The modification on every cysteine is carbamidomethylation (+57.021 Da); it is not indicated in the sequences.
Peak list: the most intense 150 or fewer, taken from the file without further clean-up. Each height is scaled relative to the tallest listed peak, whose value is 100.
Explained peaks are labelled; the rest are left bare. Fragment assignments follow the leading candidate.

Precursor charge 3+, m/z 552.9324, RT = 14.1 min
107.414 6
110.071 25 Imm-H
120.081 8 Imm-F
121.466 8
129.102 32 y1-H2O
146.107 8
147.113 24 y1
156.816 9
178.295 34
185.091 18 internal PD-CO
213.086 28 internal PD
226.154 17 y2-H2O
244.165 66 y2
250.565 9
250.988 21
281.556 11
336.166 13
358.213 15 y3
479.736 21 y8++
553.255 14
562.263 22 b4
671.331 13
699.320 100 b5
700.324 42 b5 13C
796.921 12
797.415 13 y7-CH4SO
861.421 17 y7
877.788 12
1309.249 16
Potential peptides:
- FREEHPDLM(+15.99)QNPK [confident, 99%]
Calculated mass: 1655.7726 Da
Precursor error: +1.7 ppm
Intensity explained: 71%
Bonds covered: 6 of 12
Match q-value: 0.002
Order not fixed by the main ion series: F1-E4, D7-Q10

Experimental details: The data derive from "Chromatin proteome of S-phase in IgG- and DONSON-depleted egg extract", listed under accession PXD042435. The origin of the sample is Xenopus laevis. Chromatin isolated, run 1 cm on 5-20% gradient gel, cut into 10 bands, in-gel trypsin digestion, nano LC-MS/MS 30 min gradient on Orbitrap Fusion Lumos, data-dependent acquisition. Experimental condition: material: egg extract replicating chromatin; fraction: band 07. The proteins had been digested by trypsin. The mass spectrometer used for acquisition was Orbitrap Fusion Lumos.